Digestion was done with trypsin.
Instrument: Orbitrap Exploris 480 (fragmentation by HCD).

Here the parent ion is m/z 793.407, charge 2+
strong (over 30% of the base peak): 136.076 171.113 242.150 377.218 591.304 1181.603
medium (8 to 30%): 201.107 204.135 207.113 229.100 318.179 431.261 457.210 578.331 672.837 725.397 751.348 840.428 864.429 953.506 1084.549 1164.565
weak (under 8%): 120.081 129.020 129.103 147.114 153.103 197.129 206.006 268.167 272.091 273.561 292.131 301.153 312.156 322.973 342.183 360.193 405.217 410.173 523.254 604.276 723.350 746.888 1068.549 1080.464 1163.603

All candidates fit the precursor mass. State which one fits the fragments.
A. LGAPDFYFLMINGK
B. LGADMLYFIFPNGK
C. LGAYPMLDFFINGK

Select C (LGAYPMLDFFINGK). Ion matches (b and y): 7 for A, 6 for B and 15 for C.

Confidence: firm
Assignments: {"120.08": "Imm-F", "129.10": "y1-H2O", "136.08": "Imm-Y", "147.11": "y1", "153.10": "b2-H2O", "171.11": "b2", "201.11": "int. PM-CO", "204.14": "y2", "229.10": "int. PM", "242.15": "b3", "292.13": "int. GAY", "301.15": "y3-NH3", "318.18": "y3", "342.18": "int. PML", "377.22": "a4", "405.22": "b4", "410.17": "int. DFF", "431.26": "y4", "457.21": "int. PMLD", "523.25": "int. LDFF", "578.33": "y5", "591.30": "y10^2+", "604.28": "int. PMLDF", "672.84": "y11^2+", "725.40": "y6", "751.35": "int. PMLDFF", "840.43": "y7", "953.51": "y8", "1084.55": "y9", "1163.60": "y10-H2O", "1164.57": "y10-NH3", "1181.60": "y10"}